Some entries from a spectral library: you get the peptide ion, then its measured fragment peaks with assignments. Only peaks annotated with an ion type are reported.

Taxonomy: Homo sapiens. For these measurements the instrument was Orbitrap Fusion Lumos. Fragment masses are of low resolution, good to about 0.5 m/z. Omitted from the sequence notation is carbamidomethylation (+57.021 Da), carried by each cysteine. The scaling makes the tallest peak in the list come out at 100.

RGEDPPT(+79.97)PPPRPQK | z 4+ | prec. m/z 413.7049
819.58; 15 y7
723.45; 17 y6 isotope
722.46; 38 y6
625.41; 19 y5
555.28; 16 b5
500.46; 9 y9-H3PO4++
465.98; 24 b8++
459.22; 24 b4 isotope
458.23; 100 b4
451.88; 14 y8-H3PO4++
440.19; 9 b4-H2O
410.48; 33 y7++
343.21; 20 b3
315.21; 8 a3
278.21; 11 b5++
129.18; 11 a1 or y1-H2O
How sure: 0.99